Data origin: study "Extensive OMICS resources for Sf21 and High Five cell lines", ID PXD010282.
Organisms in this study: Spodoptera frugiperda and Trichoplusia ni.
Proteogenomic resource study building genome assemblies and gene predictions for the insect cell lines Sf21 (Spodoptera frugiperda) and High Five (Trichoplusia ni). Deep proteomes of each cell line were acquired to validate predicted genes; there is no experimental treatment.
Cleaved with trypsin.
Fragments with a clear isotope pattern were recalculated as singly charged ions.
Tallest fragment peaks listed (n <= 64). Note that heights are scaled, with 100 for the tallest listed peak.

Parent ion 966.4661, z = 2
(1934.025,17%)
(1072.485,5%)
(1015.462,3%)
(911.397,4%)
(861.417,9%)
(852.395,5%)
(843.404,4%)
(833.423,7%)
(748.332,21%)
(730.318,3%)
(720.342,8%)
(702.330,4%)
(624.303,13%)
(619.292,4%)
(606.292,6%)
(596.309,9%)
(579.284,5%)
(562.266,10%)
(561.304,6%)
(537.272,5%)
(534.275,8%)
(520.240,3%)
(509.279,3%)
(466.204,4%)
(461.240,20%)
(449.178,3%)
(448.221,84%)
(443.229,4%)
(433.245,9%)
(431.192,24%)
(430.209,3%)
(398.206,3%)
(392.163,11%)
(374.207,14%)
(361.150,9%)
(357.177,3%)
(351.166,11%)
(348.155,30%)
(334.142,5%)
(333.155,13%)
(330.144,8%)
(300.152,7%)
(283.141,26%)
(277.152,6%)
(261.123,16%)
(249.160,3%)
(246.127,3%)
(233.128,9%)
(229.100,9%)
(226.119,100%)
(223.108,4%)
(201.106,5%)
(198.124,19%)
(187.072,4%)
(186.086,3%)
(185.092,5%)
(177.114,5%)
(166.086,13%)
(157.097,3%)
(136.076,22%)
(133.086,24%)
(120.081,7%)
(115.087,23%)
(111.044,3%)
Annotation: 166.086 -> y1 +F; 223.108 -> y2 +G; 351.166 -> y3 +Q; 448.221 -> y4 +P; 561.304 -> y5 +L; 185.092 -> b2 +SP; 348.155 -> b3 +Y; 461.240 -> b4 +L; 624.303 -> b5 +Y; 852.395 -> b7 +PM; 1015.462 -> b8 +Y; 1072.485 -> b9 +G; 333.155 -> y3-H2O; 334.142 -> y3-NH3; 430.209 -> y4-H2O; 431.192 -> y4-NH3; 330.144 -> b3-H2O; 443.229 -> b4-H2O; 606.292 -> b5-H2O; 157.097 -> a2; 433.245 -> a4; 596.309 -> a5; 283.141 -> int(PQG); 357.177 -> int(GLGE); 374.207 -> int(PYL); 392.163 -> int(YPM); 537.272 -> int(PYLY); 562.266 -> int(PMYGL); 619.292 -> int(PMYGLG); 120.081 -> imm(F); 136.076 -> imm(Y)
Candidate peptides:
  SPYLYPMYGLGELPQGF 0.99
Molecular formula: C93H130N18O25S
Theoretical neutral mass: 1930.9175 Da
Precursor error: +0.1 ppm
Intensity explained: 52%
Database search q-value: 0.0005
Peptide ends: one end was not made by the enzyme
Stretches of unproven order: S1-P2, P6-M7, L10-E12